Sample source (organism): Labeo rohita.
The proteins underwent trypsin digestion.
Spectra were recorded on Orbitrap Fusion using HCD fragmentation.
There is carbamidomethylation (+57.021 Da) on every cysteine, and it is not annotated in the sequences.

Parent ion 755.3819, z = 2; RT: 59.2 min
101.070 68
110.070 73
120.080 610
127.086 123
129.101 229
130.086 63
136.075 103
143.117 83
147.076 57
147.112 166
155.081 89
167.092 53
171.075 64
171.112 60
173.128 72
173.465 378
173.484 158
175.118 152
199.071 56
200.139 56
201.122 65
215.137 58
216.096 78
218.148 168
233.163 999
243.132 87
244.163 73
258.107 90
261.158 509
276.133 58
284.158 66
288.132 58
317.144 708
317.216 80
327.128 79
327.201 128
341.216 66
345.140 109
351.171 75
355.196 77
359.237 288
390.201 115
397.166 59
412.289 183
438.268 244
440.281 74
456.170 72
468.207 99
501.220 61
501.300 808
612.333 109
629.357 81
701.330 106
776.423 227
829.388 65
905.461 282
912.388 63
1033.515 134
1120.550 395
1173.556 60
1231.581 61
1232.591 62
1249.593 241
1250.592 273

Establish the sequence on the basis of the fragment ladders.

Converting the precursor at m/z 755.3819 (2+) to neutral mass gives 1508.749 Da.

Reading from the C-terminal end, the y series starts at water plus a proton (19.018):
y1 147.112: +128.094 = K
y2 218.148: +71.036 = A
y3 317.216: +99.068 = V
y5 501.300: +184.084 = a gap consistent with P + S
y6 629.357: +128.057 = Q
y7 776.423: +147.066 = F
y8 905.461: +129.038 = E
y9 1033.515: +128.054 = Q
y10 1120.550: +87.035 = S
y11 1249.593: +129.043 = E
Last y ion to MH+: 260.16 = a gap consistent with F + L/I

b-ion ladder, read starting at the N-terminus, from a single proton (1.007):
b2 261.158: +260.151 = a gap consistent with F + L/I
b3 390.201: +129.043 = E

The steps fix [260.151]ESQEFQ[184.084]VAK, where a mass stands for residues that they leave open.

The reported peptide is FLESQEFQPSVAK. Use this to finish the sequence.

260.151 = FL (calculated 260.152)
184.084 = PS (calculated 184.085)
Calculated mass 1508.751 Da; observed 1508.749 Da.

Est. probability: 0.99
Marked peaks:
ion	m/z
imm Q	101.070
imm F	120.080
y1-H2O	129.101
y1-NH3	130.086
internal VA-CO	143.117
y1	147.112
internal VA	171.112
y2-H2O	200.139
y2-NH3	201.122
internal LE-CO	215.137
internal SQ	216.096
y2	218.148
a2	233.163
internal LE	243.132
internal QE	258.107
b2	261.158
internal FQ	276.133
internal PSV	284.158
y3	317.216
internal ESQ-H2O	327.128
internal ESQ	345.140
internal PSVA	355.196
b3	390.201
y5	501.300
y6-NH3	612.333
y6	629.357
y7	776.423
y8	905.461
y9	1033.515
y10	1120.550
y11-H2O	1231.581
y11-H2O isotope	1232.591
y11	1249.593
y11 isotope	1250.592